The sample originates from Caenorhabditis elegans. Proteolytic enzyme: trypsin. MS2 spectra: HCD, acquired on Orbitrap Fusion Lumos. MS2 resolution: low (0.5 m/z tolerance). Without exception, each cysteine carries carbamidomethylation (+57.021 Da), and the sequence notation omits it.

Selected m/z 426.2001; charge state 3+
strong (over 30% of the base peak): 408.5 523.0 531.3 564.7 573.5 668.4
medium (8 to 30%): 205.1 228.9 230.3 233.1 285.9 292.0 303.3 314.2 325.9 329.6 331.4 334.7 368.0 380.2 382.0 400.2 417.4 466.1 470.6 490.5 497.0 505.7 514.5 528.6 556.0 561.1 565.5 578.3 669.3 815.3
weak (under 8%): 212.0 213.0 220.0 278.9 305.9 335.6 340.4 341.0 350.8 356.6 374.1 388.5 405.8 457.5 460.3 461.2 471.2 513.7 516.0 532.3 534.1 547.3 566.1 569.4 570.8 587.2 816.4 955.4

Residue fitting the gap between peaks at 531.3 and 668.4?
The two peaks differ by 137.1; this matches histidine (H), residue mass 137.1.

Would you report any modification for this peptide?
No, none.

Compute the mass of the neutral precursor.
With 1.00728 as the proton mass, (m/z − 1.00728) × 3 = 1275.578 Da.

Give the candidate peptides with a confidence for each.
MTNDFHNNKR [99%]

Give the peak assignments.
303.3,y2
417.4,y3
531.3,y4
668.4,y5
334.7,y5²⁺
815.3,y6
408.5,y6²⁺
466.1,y7²⁺
523.0,y8²⁺
573.5,y9²⁺
233.1,b2
205.1,a2
532.3,y4+i
669.3,y5+i
816.4,y6+i

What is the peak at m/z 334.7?
m/z 334.7 represents y5²⁺, namely the last 5 residues (HNNKR), charge 2+.

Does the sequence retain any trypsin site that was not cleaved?
Cleavage was missed after K9, for a total of 1.

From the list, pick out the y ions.
y2, y3, y4, y5, y6, y7, y8 and y9.